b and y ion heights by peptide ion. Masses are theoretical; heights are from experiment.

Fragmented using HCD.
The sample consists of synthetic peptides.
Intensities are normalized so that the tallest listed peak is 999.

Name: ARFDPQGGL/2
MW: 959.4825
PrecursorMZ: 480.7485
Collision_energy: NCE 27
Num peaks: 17
132.1019 709 y1
189.1234 400 y2
246.1448 300 y3
294.1505 40 b5^2
358.1797 140 b6^2
374.2034 10 y4
375.2139 20 b3
386.6905 240 b7^2
415.2012 240 b8^2
471.2562 250 y5
490.2408 749 b4
586.2831 30 y6
587.2936 80 b5
715.3522 999 b6
733.3515 20 y7
772.3737 460 b7
829.3951 709 b8

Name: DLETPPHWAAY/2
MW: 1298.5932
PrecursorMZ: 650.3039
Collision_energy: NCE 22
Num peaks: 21
182.0812 350 y1
229.1183 519 b2
253.1183 180 y2
358.1609 450 b3
421.2032 90 y7^2
459.2086 500 b4
471.7271 30 y8^2
510.2347 20 y4
524.2484 50 b9^2
536.2484 140 y9^2
556.2613 40 b5
559.7669 150 b10^2
592.7904 10 y10^2
647.2936 30 y5
744.3464 60 y6
790.3730 20 b7
841.3992 999 y7
942.4468 400 y8
1047.4894 100 b9
1071.4894 190 y9
1118.5265 140 b10

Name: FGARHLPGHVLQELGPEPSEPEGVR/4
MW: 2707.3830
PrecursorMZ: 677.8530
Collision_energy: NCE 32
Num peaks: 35
175.1190 140 y1
279.1557 140 y5^2
331.2088 100 y3
432.2354 20 b4
435.7194 480 y8^2
438.5790 40 b12^3
460.2514 40 y4
481.5932 60 b13^3
487.2594 200 b9^2
519.2879 20 b14^3
536.7936 220 b10^2
538.2950 40 b15^3
548.7671 60 y10^2
557.3042 699 y5
569.2943 60 b5
593.3356 180 b11^2
657.3649 280 b12^2
682.3784 300 b6
686.3468 140 y6
721.8862 719 b13^2
750.3869 40 b21^3
773.3788 260 y7
778.4282 260 b14^2
779.4311 80 b7
806.9390 619 b15^2
836.4526 40 b8
854.4455 20 y24^3
870.4316 999 y8
919.9866 240 b17^2
973.5115 60 b9
999.4742 60 y9
1072.5800 40 b10
1096.5270 60 y10
1153.5483 40 y11
1185.6639 40 b11

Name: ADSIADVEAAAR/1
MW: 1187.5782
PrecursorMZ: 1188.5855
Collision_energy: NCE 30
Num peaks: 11
175.1190 250 y1
317.1932 60 y3
387.1874 50 b4
388.2303 320 y4
573.2515 90 b6
616.3413 999 y6
672.3199 80 b7
731.3682 40 y7
801.3625 50 b8
872.3996 50 b9
1002.5214 989 y10

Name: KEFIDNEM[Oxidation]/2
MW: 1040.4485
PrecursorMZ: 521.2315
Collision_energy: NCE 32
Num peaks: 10
166.0532 999 y1
258.1448 220 b2
295.0958 150 y2
405.2133 260 b3
409.1388 50 y3
518.2973 310 b4
524.1657 60 y4
633.3243 240 b5
747.3672 190 b6
876.4098 190 b7

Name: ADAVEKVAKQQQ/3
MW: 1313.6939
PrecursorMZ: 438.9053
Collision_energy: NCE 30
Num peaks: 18
147.0764 999 y1
187.0713 410 b2
258.1085 320 b3
275.1350 50 y2
403.1936 40 y3
415.2481 80 y7^2
479.7694 130 y8^2
520.7904 40 b10^2
529.3036 120 y9^2
531.2885 120 y4
564.8222 340 y10^2
602.3256 250 y5
614.3144 60 b6
622.3357 220 y11^2
701.3940 200 y6
713.3828 40 b7
829.4890 100 y7
958.5316 70 y8

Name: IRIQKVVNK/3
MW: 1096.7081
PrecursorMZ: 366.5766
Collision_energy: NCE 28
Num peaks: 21
147.1128 400 y1
230.1499 126 y4^2
256.1712 53 b4^2
261.1557 831 y2
270.1924 515 b2
294.1974 74 y5^2
320.2187 84 b5^2
360.2242 999 y3
369.7529 747 b6^2
383.2765 294 b3
414.7687 42 y7^2
419.2871 158 b7^2
459.2926 652 y4
476.3085 95 b8^2
492.8193 231 y8^2
511.3351 652 b4
587.3875 158 y5
639.4301 473 b5
715.4461 11 y6
738.4985 74 b6
837.5669 21 b7

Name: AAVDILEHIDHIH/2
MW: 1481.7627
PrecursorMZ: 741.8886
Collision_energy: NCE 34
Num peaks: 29
143.0815 250 b2
156.0768 999 y1
242.1499 110 b3
269.1608 160 y2
357.1768 410 b4
386.1985 30 y6^2
406.2197 160 y3
450.7198 20 y7^2
470.2609 120 b5
507.2618 70 y8^2
521.2466 150 y4
563.8038 50 y9^2
583.3450 30 b6
607.8118 30 b11^2
621.3173 40 y10^2
634.3307 110 y5
670.8515 40 y11^2
712.3876 40 b7
771.3896 160 y6
849.4465 90 b8
900.4323 130 y7
962.5306 60 b9
1013.5163 170 y8
1077.5575 120 b10
1126.6003 40 y9
1214.6165 120 b11
1241.6273 80 y10
1327.7004 40 b12
1340.6957 10 y11

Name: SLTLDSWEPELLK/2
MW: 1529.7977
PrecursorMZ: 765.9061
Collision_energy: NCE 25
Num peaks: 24
147.1128 130 y1
201.1234 450 b2
260.1969 160 y2
302.1711 589 b3
373.2809 80 y3
415.2551 80 b4
502.3235 20 y4
530.2820 150 b5
558.7822 10 y9^2
599.3763 819 y5
615.3243 50 y10^2
617.3141 80 b6
665.8481 250 y11^2
722.3901 20 y12^2
728.4189 420 y6
803.3934 30 b7
914.4982 360 y7
932.4360 70 b8
1001.5302 559 y8
1116.5571 999 y9
1229.6412 340 y10
1271.6154 20 b11
1330.6890 280 y11
1384.6995 20 b12